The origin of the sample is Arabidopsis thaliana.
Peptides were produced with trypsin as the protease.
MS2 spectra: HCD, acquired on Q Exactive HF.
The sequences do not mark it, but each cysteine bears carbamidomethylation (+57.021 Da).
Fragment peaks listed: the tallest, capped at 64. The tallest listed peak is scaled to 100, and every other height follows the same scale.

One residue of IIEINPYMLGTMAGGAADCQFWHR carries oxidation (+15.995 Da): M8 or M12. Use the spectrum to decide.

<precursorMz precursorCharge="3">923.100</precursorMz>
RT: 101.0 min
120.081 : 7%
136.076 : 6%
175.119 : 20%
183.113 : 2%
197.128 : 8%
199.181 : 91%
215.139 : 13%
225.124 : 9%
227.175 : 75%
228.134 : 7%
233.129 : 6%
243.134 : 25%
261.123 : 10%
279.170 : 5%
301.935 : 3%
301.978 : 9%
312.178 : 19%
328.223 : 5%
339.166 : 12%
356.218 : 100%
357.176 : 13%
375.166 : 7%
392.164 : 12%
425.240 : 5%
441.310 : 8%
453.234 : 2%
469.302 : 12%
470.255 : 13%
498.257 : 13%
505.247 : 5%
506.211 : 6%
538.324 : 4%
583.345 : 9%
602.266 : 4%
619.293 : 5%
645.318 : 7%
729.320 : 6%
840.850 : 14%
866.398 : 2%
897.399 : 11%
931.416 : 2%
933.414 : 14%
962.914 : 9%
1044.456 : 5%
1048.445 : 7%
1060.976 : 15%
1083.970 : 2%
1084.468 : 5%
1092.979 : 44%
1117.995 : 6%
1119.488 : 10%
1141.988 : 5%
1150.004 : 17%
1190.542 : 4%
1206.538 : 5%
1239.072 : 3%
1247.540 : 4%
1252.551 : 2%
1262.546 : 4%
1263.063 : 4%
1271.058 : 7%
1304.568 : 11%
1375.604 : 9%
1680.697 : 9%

Modified at M12: IIEINPYMLGTM(ox)AGGAADCQFWHR. Putting the modification on M12 matches y15^2 at 840.850, y16^2 at 897.399 and y15 at 1680.697; putting it on M8 does not.

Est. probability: 99%
Ion assignments: 356.218 b3; 199.181 a2; 227.175 b2; 1092.979 y19^2; 243.134 internal IE; 175.119 y1; 312.178 y2; 1150.004 y20^2; 1060.976 y19-CH4SO^2; 933.414 y6; 840.850 y15^2; 498.257 y3; 215.139 internal IE-CO; 357.176 internal EIN; 339.166 internal EIN-H2O; 392.164 internal PYM; 469.302 b4; 1304.568 y11; 897.399 y16^2; 261.123 internal PY; 1119.488 y8; 1375.604 y12; 583.345 b5; 225.124 internal IE-H2O; 962.914 y17^2; 1680.697 y15; 441.310 a4; 1048.445 y7; 1271.058 y22^2; 645.318 y4; 120.081 Imm-F; 228.134 internal IN; 375.166 internal NPY; 136.076 Imm-Y; 233.129 internal PY-CO; 1117.995 y20-CH4SO^2; 506.211 internal NPYM; 505.247 internal PYML; 328.223 a3; 1044.456 y18^2; 1206.538 y21^2; 1084.468 y19-NH3^2; 1247.540 y10; 1262.546 y22-NH3^2; 1083.970 y19-H2O^2